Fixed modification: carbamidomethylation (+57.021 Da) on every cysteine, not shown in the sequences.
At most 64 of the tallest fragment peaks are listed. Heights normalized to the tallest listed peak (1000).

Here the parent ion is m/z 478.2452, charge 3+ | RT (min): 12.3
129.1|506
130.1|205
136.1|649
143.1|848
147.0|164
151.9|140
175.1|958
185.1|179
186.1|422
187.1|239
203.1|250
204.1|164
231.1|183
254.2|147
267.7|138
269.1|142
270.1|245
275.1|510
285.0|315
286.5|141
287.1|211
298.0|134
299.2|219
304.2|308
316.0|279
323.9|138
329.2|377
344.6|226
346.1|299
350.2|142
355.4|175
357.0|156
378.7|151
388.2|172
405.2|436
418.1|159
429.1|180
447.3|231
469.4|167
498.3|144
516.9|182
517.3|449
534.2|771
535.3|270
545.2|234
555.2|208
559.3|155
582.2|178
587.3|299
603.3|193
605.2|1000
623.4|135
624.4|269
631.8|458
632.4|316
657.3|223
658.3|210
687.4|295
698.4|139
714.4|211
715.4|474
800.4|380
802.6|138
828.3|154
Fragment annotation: a2+ (143.1), y1+ (175.1), y3++ (203.1), y4++ (267.7), b3+ (270.1), y2-NH3+ (287.1), y2+ (304.2), y3-NH3+ (388.2), y3+ (405.2), y4+ (534.2), y4+ isotope (535.3), b5+ (555.2), y9++ (582.2), y5-H2O+ (587.3), y5+ (605.2), y10++ (631.8), b6+ (715.4), b7+ (828.3)
Proposed sequence: GLVRECLAETER (99%)
PTMs: only the fixed ones; Chemical formula: C58H101N19O21S; Calculated mass: 1431.7140 Da; Precursor error: -0.2 ppm; Backbone bonds with an ion: 9 of 11; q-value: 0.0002; Source protein: Cyclin-dependent kinase 2-associated protein 1 (CDK2AP1, O14519); Protein's organism: Homo sapiens; Neutral mass: 1431.714 Da; Order not shown by the fragments: G1-L2, R4-E5

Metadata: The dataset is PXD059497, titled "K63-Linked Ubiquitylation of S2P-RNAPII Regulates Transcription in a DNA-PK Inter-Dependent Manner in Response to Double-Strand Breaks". The sample was obtained from Homo sapiens. The sample: strain: U2OS; material: cell lysate immunoprecipitate; treatment: neocarzinostatin; time: 2 h; antibody: S2P-RNAPII; extract: immunoprecipitation, on-bead digestion. For digestion, trypsin was used. Data were collected with HCD fragmentation on Orbitrap Fusion Lumos. Low-resolution MS/MS; allow 0.5 m/z on fragment masses.